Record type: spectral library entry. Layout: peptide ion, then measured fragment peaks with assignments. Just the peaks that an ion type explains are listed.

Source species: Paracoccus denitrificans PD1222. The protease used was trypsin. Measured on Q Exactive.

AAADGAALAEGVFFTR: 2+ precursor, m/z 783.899
BEGIN PEAKS
115.087 : 206 <a2>
120.081 : 139 <Imm-F>
143.082 : 530 <b2>
157.134 : 66 <int AL-CO>
175.120 : 249 <y1>
185.129 : 172 <int AL>
200.104 : 63 <int GAA>
214.119 : 176 <b3>
244.094 : 242 <int ADG>
256.166 : 162 <int AAL>
313.188 : 59 <int GAAL>
315.131 : 324 <int AADG>
368.158 : 180 <b5-H2O>
386.168 : 285 <b5>
423.235 : 65 <y3>
439.193 : 183 <b6-H2O>
457.205 : 163 <b6>
570.304 : 266 <y4>
726.393 : 455 <y6>
855.434 : 431 <y7>
926.473 : 1000 <y8>
1039.560 : 665 <y9>
1110.595 : 554 <y10>
1181.640 : 204 <y11>
1238.655 : 220 <y12>
1353.677 : 194 <y13>
END PEAKS
Estimated confidence: 0.99

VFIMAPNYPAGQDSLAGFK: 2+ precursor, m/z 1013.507
BEGIN PEAKS
203.085 : 92 <int MA>
212.103 : 317 <int PN>
219.149 : 221 <a2>
233.165 : 77 <int FI-CO>
245.132 : 110 <int IM>
247.144 : 673 <b2>
261.160 : 125 <int FI>
316.169 : 119 <int IMA>
351.203 : 98 <y3>
360.229 : 501 <b3>
375.167 : 224 <int PNY>
392.201 : 136 <int FIM>
422.239 : 92 <y4>
463.234 : 150 <int FIMA>
469.205 : 77 <int PAGQD>
534.314 : 84 <a5>
562.303 : 68 <b5>
622.359 : 153 <y6>
732.859 : 134 <y14 2+>
737.386 : 77 <y7>
922.465 : 120 <y9>
993.499 : 69 <y10>
1090.554 : 895 <y11>
1253.618 : 152 <y12>
1447.694 : 77 <y14-NH3>
1464.714 : 1000 <y14>
1535.753 : 145 <y15>
1666.791 : 77 <y16>
END PEAKS
Estimated confidence: 0.99

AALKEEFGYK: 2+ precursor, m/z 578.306
BEGIN PEAKS
84.082 : 346 <Imm-K-NH3>
86.097 : 685 <Imm-L/I>
115.087 : 244 <a2>
120.081 : 32 <Imm-F>
129.103 : 1000 <y1-H2O>
130.087 : 196 <y1-NH3>
136.076 : 242 <Imm-Y>
143.082 : 240 <b2>
147.113 : 324 <y1>
157.134 : 57 <int AL-CO>
185.129 : 23 <int AL>
242.187 : 109 <int LK>
256.165 : 43 <b3>
259.093 : 20 <int EE>
292.165 : 18 <y2-H2O>
310.177 : 83 <y2>
367.198 : 86 <y3>
442.214 : 45 <y7-NH3 2+>
450.728 : 146 <y7 2+>
463.182 : 19 <int EEFG>
507.270 : 125 <y8 2+>
513.305 : 30 <b5>
514.265 : 143 <y4>
542.788 : 80 <y9 2+>
625.300 : 33 <y5-H2O>
642.346 : 32 <b6>
643.308 : 100 <y5>
754.345 : 90 <y6-H2O>
772.352 : 399 <y6>
846.436 : 34 <b8>
882.435 : 18 <y7-H2O>
900.447 : 300 <y7>
1013.531 : 110 <y8>
END PEAKS
Estimated confidence: 0.99

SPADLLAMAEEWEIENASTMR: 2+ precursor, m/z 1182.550
BEGIN PEAKS
175.120 : 176 <y1>
256.129 : 169 <b3>
284.124 : 590 <int PAD>
371.157 : 837 <b4>
397.210 : 278 <int PADL>
456.246 : 278 <a5>
466.230 : 289 <b5-H2O>
484.241 : 707 <b5>
494.239 : 255 <y4>
510.296 : 173 <int PADLL>
565.273 : 147 <y5>
569.328 : 283 <a6>
579.315 : 244 <b6-H2O>
581.332 : 156 <int PADLLA>
597.327 : 405 <b6>
650.353 : 315 <b7-H2O>
668.367 : 452 <b7>
679.320 : 303 <y6>
799.403 : 197 <b8>
808.363 : 418 <y7>
870.439 : 118 <b9>
921.446 : 363 <y8>
1050.487 : 344 <y9>
1236.571 : 576 <y10>
1365.605 : 424 <y11>
1494.654 : 616 <y12>
1565.694 : 981 <y13>
1696.737 : 850 <y14>
1767.768 : 1000 <y15>
1880.858 : 389 <y16>
END PEAKS
Estimated confidence: 0.99

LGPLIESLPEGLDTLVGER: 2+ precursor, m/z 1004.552
BEGIN PEAKS
175.119 : 201 <y1>
183.150 : 76 <int PL-CO>
211.144 : 175 <int PL>
268.166 : 215 <b3>
353.255 : 227 <a4>
381.254 : 126 <b4>
674.384 : 76 <y6>
959.508 : 85 <y9>
1185.614 : 1000 <y11>
1298.696 : 92 <y12>
1385.732 : 177 <y13>
1514.781 : 260 <y14>
1627.839 : 66 <y15>
END PEAKS
Estimated confidence: 0.98